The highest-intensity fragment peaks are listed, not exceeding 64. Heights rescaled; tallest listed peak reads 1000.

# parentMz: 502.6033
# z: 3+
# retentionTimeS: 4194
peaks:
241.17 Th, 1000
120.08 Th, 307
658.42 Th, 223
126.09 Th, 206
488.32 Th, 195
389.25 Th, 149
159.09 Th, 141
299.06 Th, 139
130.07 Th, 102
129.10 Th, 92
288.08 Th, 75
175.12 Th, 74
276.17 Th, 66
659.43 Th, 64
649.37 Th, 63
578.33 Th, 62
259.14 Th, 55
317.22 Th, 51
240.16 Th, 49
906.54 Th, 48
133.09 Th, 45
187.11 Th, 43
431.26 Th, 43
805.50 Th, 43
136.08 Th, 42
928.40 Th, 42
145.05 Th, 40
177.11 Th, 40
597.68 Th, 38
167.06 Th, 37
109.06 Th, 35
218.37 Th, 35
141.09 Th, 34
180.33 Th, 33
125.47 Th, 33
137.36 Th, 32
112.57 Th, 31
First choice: VDDGVNTFK[+42.0106]VLTR
Est. probability: 0.99
Calculated mass: 1504.7886 Da | Precursor error: -0.3 ppm | Cleavages seen: 7 of 12 | Protein match: T-complex protein 1 subunit theta (CCT8, P50990) | Organism: Homo sapiens | Specificity: one end was not made by the enzyme | Order not fixed by the main ion series: V1-N6
Peak identities: {"y1": 175.12, "y2": 276.17, "y3": 389.25, "y4": 488.32, "y5": 658.42, "y6": 805.50, "y7": 906.54, "y2-NH3": 259.14, "a2": 187.11, "internal DDG": 288.08, "imm. F": 120.08, "imm. K(ac)-NH3": 126.09}

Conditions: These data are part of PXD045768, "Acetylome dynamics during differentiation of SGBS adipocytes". The sample was sourced from Homo sapiens. The sample: strain: SGBS; material: differentiating adipocytes (cells); treatment: adipogenic differentiation; extract: acetyl-lysine immunoaffinity enriched peptides. Proteins were cut into peptides with trypsin. MS used: Q Exactive HF.